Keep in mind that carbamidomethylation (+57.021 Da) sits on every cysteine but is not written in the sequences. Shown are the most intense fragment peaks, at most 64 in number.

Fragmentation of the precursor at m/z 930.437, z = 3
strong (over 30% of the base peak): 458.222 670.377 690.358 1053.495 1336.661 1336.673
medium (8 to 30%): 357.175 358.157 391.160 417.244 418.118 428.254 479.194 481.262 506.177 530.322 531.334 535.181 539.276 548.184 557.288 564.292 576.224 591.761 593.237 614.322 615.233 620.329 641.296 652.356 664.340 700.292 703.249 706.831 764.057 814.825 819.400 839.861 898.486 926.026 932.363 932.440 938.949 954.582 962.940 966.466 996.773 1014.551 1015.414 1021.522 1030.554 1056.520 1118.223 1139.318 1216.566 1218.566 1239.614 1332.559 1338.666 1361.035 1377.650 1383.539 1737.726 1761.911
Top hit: SIQEVLVEMTDGGVDYSFECIGNVK, fairly high, 90%
Modified residues: only the fixed ones | Calculated monoisotopic mass: 2788.2935 Da | Intensity explained: 31% | Protein: Alcohol dehydrogenase class-3 (Adh5, P28474) | Taxon: Mus musculus | Observed mass: 2788.289 Da | Residues whose order the peaks leave open: S1-E4, V7-E8, M9-D15, G22-K25
Peaks accounted for:
- 357.175: int. QEV
- 417.244: y4
- 458.222: b4
- 530.322: y5
- 539.276: b5-H2O
- 557.288: b5
- 652.356: b6-H2O
- 670.377: b6
- 690.358: y6
- 706.831: y12-H2O++
- 819.400: y7
- 898.486: b8
- 966.466: y8
- 1053.495: y9
- 1216.566: y10

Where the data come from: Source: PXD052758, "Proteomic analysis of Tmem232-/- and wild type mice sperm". Taxonomy: Mus musculus. The protease used was trypsin. Data were collected on timsTOF Pro. Where isotope peaks gave a fragment's charge, it was converted to its singly charged m/z.